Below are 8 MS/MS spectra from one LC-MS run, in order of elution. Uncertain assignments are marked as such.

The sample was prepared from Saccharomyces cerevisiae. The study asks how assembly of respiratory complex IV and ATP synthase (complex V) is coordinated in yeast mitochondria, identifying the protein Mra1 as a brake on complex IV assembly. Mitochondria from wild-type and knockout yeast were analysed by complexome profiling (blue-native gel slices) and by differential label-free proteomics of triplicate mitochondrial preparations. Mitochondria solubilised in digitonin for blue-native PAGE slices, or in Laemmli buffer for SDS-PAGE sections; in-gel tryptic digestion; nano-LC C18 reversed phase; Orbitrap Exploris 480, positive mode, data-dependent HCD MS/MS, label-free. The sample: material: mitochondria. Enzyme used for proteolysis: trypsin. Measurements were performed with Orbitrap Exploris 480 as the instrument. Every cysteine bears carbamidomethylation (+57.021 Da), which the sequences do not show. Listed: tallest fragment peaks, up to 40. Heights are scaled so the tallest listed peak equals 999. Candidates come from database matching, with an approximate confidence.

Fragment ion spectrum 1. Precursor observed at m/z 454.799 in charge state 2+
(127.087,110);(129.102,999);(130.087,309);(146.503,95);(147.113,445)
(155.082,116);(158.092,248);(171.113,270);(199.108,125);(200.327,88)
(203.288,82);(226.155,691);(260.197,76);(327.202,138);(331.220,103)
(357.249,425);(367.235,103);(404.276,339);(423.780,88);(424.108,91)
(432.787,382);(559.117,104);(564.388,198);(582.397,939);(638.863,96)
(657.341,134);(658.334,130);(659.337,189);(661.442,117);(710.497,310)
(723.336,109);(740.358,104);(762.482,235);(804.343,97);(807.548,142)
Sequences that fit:
1. TPKPKPLK (99%)
PTMs: none; Formula: C43H77N11O10; Theoretical neutral mass: 907.5855 Da; Protein's organism: Saccharomyces cerevisiae
Assigned peaks:
(127.087,110) (none);(129.102,999) (y1-18);(130.087,309) (y1-17);(146.503,95) (none);(147.113,445) (y1)
(155.082,116) (none);(158.092,248) (none);(171.113,270) (a2);(199.108,125) (b2);(200.327,88) (none)
(203.288,82) (none);(226.155,691) (internal PK);(260.197,76) (y2);(327.202,138) (b3);(331.220,103) (none)
(357.249,425) (y3);(367.235,103) (none);(404.276,339) (y7^2);(423.780,88) (none);(424.108,91) (none)
(432.787,382) (none);(559.117,104) (none);(564.388,198) (none);(582.397,939) (y5);(638.863,96) (none)
(657.341,134) (none);(658.334,130) (none);(659.337,189) (none);(661.442,117) (internal PKPKPL);(710.497,310) (y6)
(723.336,109) (none);(740.358,104) (none);(762.482,235) (b7);(804.343,97) (none);(807.548,142) (y7)

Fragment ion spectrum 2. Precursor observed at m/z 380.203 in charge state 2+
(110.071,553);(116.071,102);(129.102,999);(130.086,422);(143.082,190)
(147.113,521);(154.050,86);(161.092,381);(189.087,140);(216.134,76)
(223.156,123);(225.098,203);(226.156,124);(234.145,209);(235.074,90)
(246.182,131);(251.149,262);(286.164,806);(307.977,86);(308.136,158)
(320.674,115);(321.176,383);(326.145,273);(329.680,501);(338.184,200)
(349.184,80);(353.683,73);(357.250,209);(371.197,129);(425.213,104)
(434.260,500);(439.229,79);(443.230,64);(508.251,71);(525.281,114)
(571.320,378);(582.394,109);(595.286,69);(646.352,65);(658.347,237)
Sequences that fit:
1. TSHLSSK (99%)
PTMs: none; Formula: C31H54N10O12; Theoretical neutral mass: 758.3923 Da; Protein's organism: Saccharomyces cerevisiae
Assigned peaks:
(110.071,553) (imm(H));(116.071,102) (none);(129.102,999) (y1-18);(130.086,422) (y1-17);(143.082,190) (none)
(147.113,521) (y1);(154.050,86) (none);(161.092,381) (a2);(189.087,140) (b2);(216.134,76) (y2-18)
(223.156,123) (internal HL-28);(225.098,203) (internal SH);(226.156,124) (none);(234.145,209) (y2);(235.074,90) (none)
(246.182,131) (none);(251.149,262) (internal HL);(286.164,806) (y5^2);(307.977,86) (none);(308.136,158) (b3-18)
(320.674,115) (y6-18^2);(321.176,383) (y3);(326.145,273) (b3);(329.680,501) (y6^2);(338.184,200) (internal SHL)
(349.184,80) (none);(353.683,73) (none);(357.250,209) (none);(371.197,129) (precursor-18^2);(425.213,104) (internal SHLS)
(434.260,500) (y4);(439.229,79) (b4);(443.230,64) (none);(508.251,71) (b5-18);(525.281,114) (none)
(571.320,378) (y5);(582.394,109) (none);(595.286,69) (b6-18);(646.352,65) (none);(658.347,237) (y6)

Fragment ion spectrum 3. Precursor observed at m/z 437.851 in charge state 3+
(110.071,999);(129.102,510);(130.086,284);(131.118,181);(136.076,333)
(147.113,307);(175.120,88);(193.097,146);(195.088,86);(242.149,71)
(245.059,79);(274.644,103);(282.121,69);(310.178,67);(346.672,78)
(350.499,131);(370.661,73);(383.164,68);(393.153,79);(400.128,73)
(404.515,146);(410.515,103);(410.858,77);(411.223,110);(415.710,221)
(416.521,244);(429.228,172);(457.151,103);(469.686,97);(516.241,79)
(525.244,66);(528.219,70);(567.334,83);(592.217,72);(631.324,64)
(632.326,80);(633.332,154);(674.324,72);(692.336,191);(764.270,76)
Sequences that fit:
1. (+27.99)-SM(+15.99)HGYSGHTYK (85%)
PTMs: formylation on the N-terminus and oxidation on M2; Formula: C56H78N16O19S; Theoretical neutral mass: 1310.5350 Da; Protein's organism: Saccharomyces cerevisiae
Assigned peaks:
(110.071,999) (imm(H));(129.102,510) (y1-18);(130.086,284) (y1-17);(131.118,181) (none);(136.076,333) (imm(Y))
(147.113,307) (y1);(175.120,88) (none);(193.097,146) (none);(195.088,86) (internal HG);(242.149,71) (none)
(245.059,79) (b2-18);(274.644,103) (y4^2);(282.121,69) (internal SGH);(310.178,67) (y2);(346.672,78) (y6^2)
(350.499,131) (y9^3);(370.661,73) (none);(383.164,68) (none);(393.153,79) (b4-64);(400.128,73) (b3)
(404.515,146) (none);(410.515,103) (none);(410.858,77) (none);(411.223,110) (y3);(415.710,221) (none)
(416.521,244) (precursor-64^3);(429.228,172) (none);(457.151,103) (b4);(469.686,97) (none);(516.241,79) (y9-18^2)
(525.244,66) (y9^2);(528.219,70) (none);(567.334,83) (none);(592.217,72) (none);(631.324,64) (none)
(632.326,80) (none);(633.332,154) (none);(674.324,72) (y6-18);(692.336,191) (y6);(764.270,76) (b7)

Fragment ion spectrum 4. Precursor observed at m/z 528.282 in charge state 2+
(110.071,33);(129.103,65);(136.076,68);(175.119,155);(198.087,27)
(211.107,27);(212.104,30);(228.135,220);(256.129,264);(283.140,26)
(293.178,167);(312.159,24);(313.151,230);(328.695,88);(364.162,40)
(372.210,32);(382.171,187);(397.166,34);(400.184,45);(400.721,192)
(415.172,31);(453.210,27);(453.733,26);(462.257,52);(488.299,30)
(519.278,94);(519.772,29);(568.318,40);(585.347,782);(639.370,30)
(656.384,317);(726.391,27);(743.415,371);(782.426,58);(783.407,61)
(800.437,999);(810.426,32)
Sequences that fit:
1. (+27.99)-NIGSAPNAKR (90%)
PTMs: formylation on the N-terminus; Formula: C43H74N16O15; Theoretical neutral mass: 1054.5520 Da; Protein's organism: Saccharomyces cerevisiae
Assigned peaks:
(110.071,33) (none);(129.103,65) (none);(136.076,68) (none);(175.119,155) (y1);(198.087,27) (none)
(211.107,27) (none);(212.104,30) (internal PN);(228.135,220) (a2);(256.129,264) (b2);(283.140,26) (internal APN)
(293.178,167) (y5^2);(312.159,24) (none);(313.151,230) (b3);(328.695,88) (y6^2);(364.162,40) (none)
(372.210,32) (y7^2);(382.171,187) (b4-18);(397.166,34) (none);(400.184,45) (b4);(400.721,192) (y8^2)
(415.172,31) (none);(453.210,27) (b5-18);(453.733,26) (none);(462.257,52) (none);(488.299,30) (y4)
(519.278,94) (precursor-18^2);(519.772,29) (precursor-17^2);(568.318,40) (y5-17);(585.347,782) (y5);(639.370,30) (none)
(656.384,317) (y6);(726.391,27) (y7-17);(743.415,371) (y7);(782.426,58) (y8-18);(783.407,61) (y8-17)
(800.437,999) (y8);(810.426,32) (none)

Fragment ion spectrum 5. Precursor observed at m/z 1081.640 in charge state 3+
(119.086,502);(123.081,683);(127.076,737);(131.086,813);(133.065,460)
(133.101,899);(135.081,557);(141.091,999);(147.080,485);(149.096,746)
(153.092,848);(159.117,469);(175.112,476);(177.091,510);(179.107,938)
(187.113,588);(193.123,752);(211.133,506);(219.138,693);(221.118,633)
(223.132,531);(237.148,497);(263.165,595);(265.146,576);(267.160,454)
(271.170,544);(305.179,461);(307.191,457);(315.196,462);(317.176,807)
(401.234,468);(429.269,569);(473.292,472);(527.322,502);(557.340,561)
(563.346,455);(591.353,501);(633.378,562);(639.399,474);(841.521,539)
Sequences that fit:
1. IRCLIICFIIFAIVVVVVVVPSVVETRK as its M+1 isotope (40%)
Assigned peaks:
(119.086,502) (none);(123.081,683) (none);(127.076,737) (none);(131.086,813) (none);(133.065,460) (none)
(133.101,899) (none);(135.081,557) (none);(141.091,999) (none);(147.080,485) (none);(149.096,746) (none)
(153.092,848) (none);(159.117,469) (none);(175.112,476) (none);(177.091,510) (none);(179.107,938) (none)
(187.113,588) (none);(193.123,752) (none);(211.133,506) (none);(219.138,693) (none);(221.118,633) (none)
(223.132,531) (none);(237.148,497) (none);(263.165,595) (none);(265.146,576) (none);(267.160,454) (y4^2)
(271.170,544) (none);(305.179,461) (none);(307.191,457) (none);(315.196,462) (none);(317.176,807) (none)
(401.234,468) (y7-17^2);(429.269,569) (none);(473.292,472) (none);(527.322,502) (none);(557.340,561) (y10^2)
(563.346,455) (none);(591.353,501) (none);(633.378,562) (none);(639.399,474) (none);(841.521,539) (none)

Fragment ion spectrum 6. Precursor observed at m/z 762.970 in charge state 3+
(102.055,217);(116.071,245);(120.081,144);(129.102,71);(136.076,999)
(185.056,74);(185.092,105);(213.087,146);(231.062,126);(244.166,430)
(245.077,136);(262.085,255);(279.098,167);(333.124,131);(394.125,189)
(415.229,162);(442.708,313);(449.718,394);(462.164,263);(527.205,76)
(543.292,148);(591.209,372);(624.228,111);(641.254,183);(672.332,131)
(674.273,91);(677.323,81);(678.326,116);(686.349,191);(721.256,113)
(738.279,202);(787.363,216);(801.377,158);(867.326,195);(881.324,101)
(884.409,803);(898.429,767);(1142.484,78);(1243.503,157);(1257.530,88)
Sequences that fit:
1. NM(+15.99)AEEFEYDDEPDE(+14.02)QGNPK (50%)
2. NM(+15.99)AEEFEYDDEPD(+14.02)EQGNPK (25%)
3. NM(+15.99)AEEFEYDDE(+14.02)PDEQGNPK (10%)
Assigned peaks, assuming the first:
(102.055,217) (imm(E));(116.071,245) (none);(120.081,144) (imm(F));(129.102,71) (y1-18);(136.076,999) (imm(Y))
(185.056,74) (none);(185.092,105) (internal PD-28);(213.087,146) (internal PD);(231.062,126) (internal DD);(244.166,430) (y2)
(245.077,136) (internal DE);(262.085,255) (b2);(279.098,167) (internal YD);(333.124,131) (b3);(394.125,189) (internal YDD)
(415.229,162) (y4);(442.708,313) (none);(449.718,394) (y8^2);(462.164,263) (b4);(527.205,76) (none)
(543.292,148) (y5);(591.209,372) (b5);(624.228,111) (none);(641.254,183) (none);(672.332,131) (none)
(674.273,91) (none);(677.323,81) (none);(678.326,116) (none);(686.349,191) (y6);(721.256,113) (b6-17)
(738.279,202) (b6);(787.363,216) (none);(801.377,158) (y7);(867.326,195) (b7);(881.324,101) (none)
(884.409,803) (none);(898.429,767) (y8);(1142.484,78) (none);(1243.503,157) (none);(1257.530,88) (y11)

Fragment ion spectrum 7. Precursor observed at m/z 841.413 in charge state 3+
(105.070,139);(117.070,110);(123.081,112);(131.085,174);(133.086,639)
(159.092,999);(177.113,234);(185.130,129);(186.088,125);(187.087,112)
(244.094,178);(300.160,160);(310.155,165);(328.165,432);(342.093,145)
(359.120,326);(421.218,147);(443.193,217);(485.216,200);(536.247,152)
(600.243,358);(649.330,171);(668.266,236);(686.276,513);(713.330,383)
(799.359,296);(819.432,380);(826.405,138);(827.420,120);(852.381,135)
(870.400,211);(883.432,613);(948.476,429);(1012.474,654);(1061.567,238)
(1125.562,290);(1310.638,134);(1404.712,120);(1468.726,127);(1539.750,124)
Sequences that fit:
1. (+27.99)-LWDQDIAIAGTGQIEGLLDYM(+15.99)R (80%)
Assigned peaks:
(105.070,139) (none);(117.070,110) (none);(123.081,112) (none);(131.085,174) (none);(133.086,639) (none)
(159.092,999) (imm(W));(177.113,234) (none);(185.130,129) (internal IA);(186.088,125) (internal GQ);(187.087,112) (none)
(244.094,178) (internal DQ);(300.160,160) (none);(310.155,165) (b2-18);(328.165,432) (b2);(342.093,145) (none)
(359.120,326) (internal DQD);(421.218,147) (y3-64);(443.193,217) (b3);(485.216,200) (y3);(536.247,152) (y4-64)
(600.243,358) (y4);(649.330,171) (y5-64);(668.266,236) (b5-18);(686.276,513) (b5);(713.330,383) (y5)
(799.359,296) (b6);(819.432,380) (y7-64);(826.405,138) (y6);(827.420,120) (none);(852.381,135) (b7-18)
(870.400,211) (b7);(883.432,613) (y7);(948.476,429) (y8-64);(1012.474,654) (y8);(1061.567,238) (y9-64)
(1125.562,290) (y9);(1310.638,134) (y11);(1404.712,120) (y13-64);(1468.726,127) (none);(1539.750,124) (y14)

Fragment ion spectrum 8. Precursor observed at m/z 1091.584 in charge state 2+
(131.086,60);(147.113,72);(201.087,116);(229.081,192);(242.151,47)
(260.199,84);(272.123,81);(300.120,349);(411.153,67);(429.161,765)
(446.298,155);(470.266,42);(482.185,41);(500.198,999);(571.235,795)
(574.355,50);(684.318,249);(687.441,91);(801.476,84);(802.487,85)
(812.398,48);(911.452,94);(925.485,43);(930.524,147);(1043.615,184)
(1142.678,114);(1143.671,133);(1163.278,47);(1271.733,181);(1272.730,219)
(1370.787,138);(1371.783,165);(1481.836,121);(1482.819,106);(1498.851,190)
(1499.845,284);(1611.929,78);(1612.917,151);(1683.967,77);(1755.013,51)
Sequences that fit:
1. (+27.99)-EAAEAAIQVEVLENLQSVLK (90%)
PTMs: formylation on the N-terminus; Formula: C95H160N24O34; Theoretical neutral mass: 2181.1529 Da; Protein's organism: Saccharomyces cerevisiae
Assigned peaks:
(131.086,60) (none);(147.113,72) (y1);(201.087,116) (a2);(229.081,192) (b2);(242.151,47) (internal IQ)
(260.199,84) (y2);(272.123,81) (a3);(300.120,349) (b3);(411.153,67) (b4-18);(429.161,765) (b4)
(446.298,155) (y4);(470.266,42) (none);(482.185,41) (b5-18);(500.198,999) (b5);(571.235,795) (b6)
(574.355,50) (y5);(684.318,249) (b7);(687.441,91) (y6);(801.476,84) (y7);(802.487,85) (none)
(812.398,48) (none);(911.452,94) (b9);(925.485,43) (none);(930.524,147) (y8);(1043.615,184) (y9)
(1142.678,114) (y10);(1143.671,133) (y10 13C);(1163.278,47) (none);(1271.733,181) (y11);(1272.730,219) (y11 13C)
(1370.787,138) (y12);(1371.783,165) (y12 13C);(1481.836,121) (y13-17);(1482.819,106) (none);(1498.851,190) (y13)
(1499.845,284) (y13 13C);(1611.929,78) (y14);(1612.917,151) (none);(1683.967,77) (none);(1755.013,51) (none)